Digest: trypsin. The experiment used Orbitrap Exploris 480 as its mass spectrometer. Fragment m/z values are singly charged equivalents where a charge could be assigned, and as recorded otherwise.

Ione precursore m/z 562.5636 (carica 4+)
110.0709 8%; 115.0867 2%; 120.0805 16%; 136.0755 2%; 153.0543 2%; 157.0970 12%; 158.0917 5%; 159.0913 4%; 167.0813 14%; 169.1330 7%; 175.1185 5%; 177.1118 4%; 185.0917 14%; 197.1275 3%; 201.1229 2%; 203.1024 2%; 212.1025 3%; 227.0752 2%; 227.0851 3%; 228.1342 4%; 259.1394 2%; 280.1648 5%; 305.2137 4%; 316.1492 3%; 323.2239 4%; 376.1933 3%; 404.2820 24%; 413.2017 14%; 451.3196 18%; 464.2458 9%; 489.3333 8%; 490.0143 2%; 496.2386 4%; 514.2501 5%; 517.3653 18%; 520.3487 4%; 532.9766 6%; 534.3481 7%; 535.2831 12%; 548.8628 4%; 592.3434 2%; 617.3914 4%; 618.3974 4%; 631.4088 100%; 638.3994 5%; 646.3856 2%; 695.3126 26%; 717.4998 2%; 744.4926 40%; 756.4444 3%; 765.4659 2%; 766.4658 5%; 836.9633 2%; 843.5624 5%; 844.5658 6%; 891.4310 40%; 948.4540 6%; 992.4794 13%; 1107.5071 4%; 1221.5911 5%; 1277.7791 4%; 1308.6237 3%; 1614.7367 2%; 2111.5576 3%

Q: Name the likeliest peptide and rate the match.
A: (+304.21)-VLNIVPSLDTPVC(+57.02)ATSTR
Probability: 99%

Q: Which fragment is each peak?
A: 157.0970 -> int PS-CO, 158.0917 -> y1-NH3, 167.0813 -> int PS-H2O, 169.1330 -> int VP-CO, 175.1185 -> y1, 185.0917 -> int PS, 197.1275 -> int VP, 201.1229 -> int SL, 228.1342 -> int LN, 259.1394 -> y2-NH3, 305.2137 -> tag ion, 316.1492 -> int SLD, 404.2820 -> b1, 413.2017 -> int PSLD, 464.2458 -> y4, 514.2501 -> int PSLDT, 517.3653 -> b2, 535.2831 -> y5, 631.4088 -> b3, 695.3126 -> y6, 744.4926 -> b4, 843.5624 -> b5, 891.4310 -> y8, 992.4794 -> y9, 1107.5071 -> y10

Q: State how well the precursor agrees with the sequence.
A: A theoretical m/z of 562.5639 puts the error at -0.5 ppm.

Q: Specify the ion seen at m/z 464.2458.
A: The peak at m/z 464.2458 belongs to y4, i.e. the last 4 residues (TSTR), charge 1+.

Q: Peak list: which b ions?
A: b1, b2, b3, b4 and b5.